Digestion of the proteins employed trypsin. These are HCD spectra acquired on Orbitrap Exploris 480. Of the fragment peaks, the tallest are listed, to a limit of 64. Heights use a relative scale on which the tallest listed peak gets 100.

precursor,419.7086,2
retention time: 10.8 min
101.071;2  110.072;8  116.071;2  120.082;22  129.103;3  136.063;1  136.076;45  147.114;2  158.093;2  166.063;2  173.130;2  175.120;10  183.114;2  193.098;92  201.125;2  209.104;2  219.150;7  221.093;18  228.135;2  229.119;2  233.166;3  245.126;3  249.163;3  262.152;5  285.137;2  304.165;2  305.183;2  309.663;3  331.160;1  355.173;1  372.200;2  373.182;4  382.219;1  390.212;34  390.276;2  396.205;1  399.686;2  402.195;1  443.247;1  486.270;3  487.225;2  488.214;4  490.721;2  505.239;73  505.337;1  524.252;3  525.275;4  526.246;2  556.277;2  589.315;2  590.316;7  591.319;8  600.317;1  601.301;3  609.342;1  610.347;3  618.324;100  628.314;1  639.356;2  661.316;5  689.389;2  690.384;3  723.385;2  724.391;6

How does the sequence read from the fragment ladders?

The precursor is at m/z 419.7086, its charge is 2+, and its neutral mass is 837.403 Da.

y ions read from the C-terminal end; the starting point is water plus a proton (19.018):
y1 175.120: +156.102 = R
y2 262.152: +87.032 = S
y3 390.212: +128.060 = Q
y4 505.239: +115.027 = D
y5 618.324: +113.085 = L/I
Subtracting the last y ion from MH+: 220.09 = a gap that fits G + Y (order open)

From these steps alone: [220.09 Da]LDQSR. I and L are not distinguished.

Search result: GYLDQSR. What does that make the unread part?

- GY: calculated 220.085, observed 220.09
Calculated mass 837.398 Da; observed 837.403 Da.

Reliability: 0.99
Matched peaks: 101.071 [imm(Q)], 136.076 [imm(Y)], 158.093 [y1-NH3], 175.120 [y1], 193.098 [a2], 201.125 [internal LD-CO], 221.093 [b2], 229.119 [internal LD], 245.126 [y2-NH3], 262.152 [y2], 309.663 [y5++], 372.200 [y3-H2O], 373.182 [y3-NH3], 390.212 [y3], 487.225 [y4-H2O], 488.214 [y4-NH3], 505.239 [y4], 600.317 [y5-H2O], 601.301 [y5-NH3], 618.324 [y5]